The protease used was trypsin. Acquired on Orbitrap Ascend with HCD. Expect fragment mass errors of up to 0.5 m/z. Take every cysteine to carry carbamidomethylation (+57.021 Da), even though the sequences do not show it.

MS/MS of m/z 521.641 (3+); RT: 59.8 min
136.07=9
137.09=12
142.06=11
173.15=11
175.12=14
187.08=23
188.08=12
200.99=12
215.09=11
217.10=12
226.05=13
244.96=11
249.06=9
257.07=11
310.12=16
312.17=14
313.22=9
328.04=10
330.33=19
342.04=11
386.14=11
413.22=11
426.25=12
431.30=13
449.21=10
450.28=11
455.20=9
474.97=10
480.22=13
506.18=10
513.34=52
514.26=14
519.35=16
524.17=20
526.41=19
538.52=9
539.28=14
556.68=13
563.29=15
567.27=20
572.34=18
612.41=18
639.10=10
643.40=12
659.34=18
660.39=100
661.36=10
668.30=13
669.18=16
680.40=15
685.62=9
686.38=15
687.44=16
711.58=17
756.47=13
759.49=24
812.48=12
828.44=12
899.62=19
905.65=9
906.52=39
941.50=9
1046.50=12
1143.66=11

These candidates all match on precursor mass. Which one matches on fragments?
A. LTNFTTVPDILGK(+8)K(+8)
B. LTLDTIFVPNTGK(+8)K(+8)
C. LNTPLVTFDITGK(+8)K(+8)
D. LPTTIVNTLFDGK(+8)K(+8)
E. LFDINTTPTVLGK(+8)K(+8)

Final answer: B, LTLDTIFVPNTGK(+8)K(+8). A count of matched b and y ions gives 2 for A, 9 for B, 6 for C, 5 for D and 2 for E.

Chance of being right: 99%
Interpreted peaks:
a(2): 187.08
b(2): 215.09
b(3)-H2O: 310.12
b(3): 328.04
y(4)-H2O: 431.30
y(4): 449.21
y(5): 563.29
y(6)-NH3: 643.40
y(6): 660.39
y(6) M+1: 661.36
y(7): 759.49
y(8): 906.52